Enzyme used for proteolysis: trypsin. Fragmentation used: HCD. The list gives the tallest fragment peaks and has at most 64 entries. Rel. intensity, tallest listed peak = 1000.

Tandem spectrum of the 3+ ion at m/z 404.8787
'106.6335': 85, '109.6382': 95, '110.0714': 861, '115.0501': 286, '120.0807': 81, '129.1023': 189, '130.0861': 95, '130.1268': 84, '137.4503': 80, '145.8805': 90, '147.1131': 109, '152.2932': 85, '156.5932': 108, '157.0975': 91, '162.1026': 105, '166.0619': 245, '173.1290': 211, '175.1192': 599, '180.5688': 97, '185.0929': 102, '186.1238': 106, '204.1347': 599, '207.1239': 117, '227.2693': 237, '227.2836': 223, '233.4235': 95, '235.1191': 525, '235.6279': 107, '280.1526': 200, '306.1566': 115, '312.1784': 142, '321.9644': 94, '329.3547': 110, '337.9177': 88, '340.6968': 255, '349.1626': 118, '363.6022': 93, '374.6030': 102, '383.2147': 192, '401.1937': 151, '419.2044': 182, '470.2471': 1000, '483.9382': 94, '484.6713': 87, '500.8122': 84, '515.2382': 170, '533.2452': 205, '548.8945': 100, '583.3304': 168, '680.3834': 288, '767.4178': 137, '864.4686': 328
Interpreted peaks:
175.12,y1
312.18,y2
156.59,y2++
383.21,y3
470.25,y4
235.63,y4++
583.33,y5
680.38,y6
340.70,y6++
767.42,y7
864.47,y8
115.05,b1
349.16,b3
533.25,b5
515.24,b5-H2O
157.10,internal-PS-CO
185.09,internal-PS
207.12,internal-PH-CO
235.12,internal-PH
419.20,internal-PHPS
110.07,imm H
Sequence: (+43.01)-APHPSPLSAHR
How sure: fairly confident, 90%
Lower-ranked matches: nothing close
Mods: carbamylation on the N-terminus; Chemical formula: C52H81N19O15; Theoretical neutral mass: 1211.6160 Da; Precursor mass error: -1.4 ppm; Explained intensity: 59%; Precursor neutral mass: 1211.614 Da